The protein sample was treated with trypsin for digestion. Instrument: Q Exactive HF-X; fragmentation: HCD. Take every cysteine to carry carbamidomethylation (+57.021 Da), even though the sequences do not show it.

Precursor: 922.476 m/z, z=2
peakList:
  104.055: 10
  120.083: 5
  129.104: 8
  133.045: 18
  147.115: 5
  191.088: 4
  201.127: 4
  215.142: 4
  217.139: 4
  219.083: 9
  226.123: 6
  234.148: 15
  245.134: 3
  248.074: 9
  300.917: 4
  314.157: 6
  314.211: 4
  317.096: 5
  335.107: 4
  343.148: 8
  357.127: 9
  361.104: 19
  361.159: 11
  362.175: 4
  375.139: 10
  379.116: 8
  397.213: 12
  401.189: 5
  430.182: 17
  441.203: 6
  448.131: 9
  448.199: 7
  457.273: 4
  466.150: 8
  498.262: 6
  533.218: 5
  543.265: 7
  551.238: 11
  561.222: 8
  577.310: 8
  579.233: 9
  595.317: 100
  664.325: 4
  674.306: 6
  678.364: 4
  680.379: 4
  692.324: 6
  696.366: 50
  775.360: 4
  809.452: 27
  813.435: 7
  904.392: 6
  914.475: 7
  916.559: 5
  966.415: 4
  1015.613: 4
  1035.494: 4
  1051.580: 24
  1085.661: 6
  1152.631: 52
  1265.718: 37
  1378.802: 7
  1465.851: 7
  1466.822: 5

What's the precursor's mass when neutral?
1842.937 Da; that is (m/z − 1.00728) times 2.

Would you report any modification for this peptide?
No.

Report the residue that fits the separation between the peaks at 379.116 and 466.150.
Gap 87.034: serine (S), residue mass 87.032.

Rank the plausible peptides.
MSCSLLTEILTPTYSK
ID confidence: high, 99%

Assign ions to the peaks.
147.115  y1 +K
234.148  y2 +S
397.213  y3 +Y
498.262  y4 +T
595.317  y5 +P
696.366  y6 +T
809.452  y7 +L
1051.580  y9 +EI
1152.631  y10 +T
1265.718  y11 +L
1378.802  y12 +L
813.435  y14^2+ +CS
219.083  b2 +MS
379.116  b3 +C
466.150  b4 +S
579.233  b5 +L
692.324  b6 +L
1035.494  b9 +TEI
129.104  y1-18
577.310  y5-18
361.104  b3-18
561.222  b5-18
674.306  b6-18
775.360  b7-18
191.088  a2
551.238  a5
664.325  a6
201.127  int. SL
215.142  int. LT
248.074  int. SC
314.211  int. SLL
317.096  int. SCS-18
335.107  int. SCS
343.148  int. CSL-18
361.159  int. CSL
362.175  int. PTY
457.273  int. LLTE
104.055  imm(M)
133.045  imm(C(cam))

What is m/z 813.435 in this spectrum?
The ion at m/z 813.435 is y14^2+, corresponding to the last 14 residues (CSLLTEILTPTYSK), charge 2+.